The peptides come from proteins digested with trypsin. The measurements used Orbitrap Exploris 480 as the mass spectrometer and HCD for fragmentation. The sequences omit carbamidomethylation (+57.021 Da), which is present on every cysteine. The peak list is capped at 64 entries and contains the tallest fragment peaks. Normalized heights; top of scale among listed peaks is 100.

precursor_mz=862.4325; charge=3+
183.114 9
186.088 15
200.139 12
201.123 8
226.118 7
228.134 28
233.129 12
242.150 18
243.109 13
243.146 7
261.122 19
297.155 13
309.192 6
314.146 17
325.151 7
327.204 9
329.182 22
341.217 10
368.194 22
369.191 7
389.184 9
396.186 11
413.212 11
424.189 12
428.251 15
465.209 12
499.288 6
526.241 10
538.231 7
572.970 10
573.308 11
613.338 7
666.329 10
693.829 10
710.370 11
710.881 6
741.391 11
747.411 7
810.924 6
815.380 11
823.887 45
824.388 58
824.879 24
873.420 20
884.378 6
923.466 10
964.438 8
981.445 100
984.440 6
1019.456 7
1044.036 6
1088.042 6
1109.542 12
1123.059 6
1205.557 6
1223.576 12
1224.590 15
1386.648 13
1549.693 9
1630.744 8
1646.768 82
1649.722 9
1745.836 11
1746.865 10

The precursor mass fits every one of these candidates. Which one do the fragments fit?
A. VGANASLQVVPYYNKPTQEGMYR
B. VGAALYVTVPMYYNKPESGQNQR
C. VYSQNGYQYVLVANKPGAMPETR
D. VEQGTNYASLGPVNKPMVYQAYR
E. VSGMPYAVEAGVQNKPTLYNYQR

A, namely VGANASLQVVPYYNKPTQEGMYR. Matches (b and y ions) = 15 for A, 1 for B, 0 for C, 0 for D and 0 for E.

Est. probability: 99%
What each peak is:
- 981.45: y8
- 1646.77: y13
- 824.39: y13 2+ M+1
- 823.89: y13 2+
- 228.13: b3
- 329.18: internal SLQ
- 873.42: y14 2+
- 261.12: internal PY
- 242.15: internal LQ
- 314.15: internal GANA
- 1224.59: y10 M+1
- 186.09: internal AN
- 428.25: internal SLQV
- 1386.65: y11
- 243.11: internal GAN
- 1109.54: y9
- 233.13: internal PY-CO
- 200.14: a3
- 424.19: internal PYY
- 1223.58: y10
- 815.38: y13-NH3 2+
- 1745.84: y14
- 741.39: b8
- 413.21: b5
- 396.19: b5-NH3
- 526.24: y4
- 341.22: internal LQV
- 666.33: internal PYYNK
- 693.83: y11 2+
- 1549.69: y12
- 327.20: internal QVV
- 183.11: internal SL-H2O
- 201.12: internal SL
- 243.15: internal NK
- 538.23: internal PYYN
- 613.34: b7
- 325.15: b4-NH3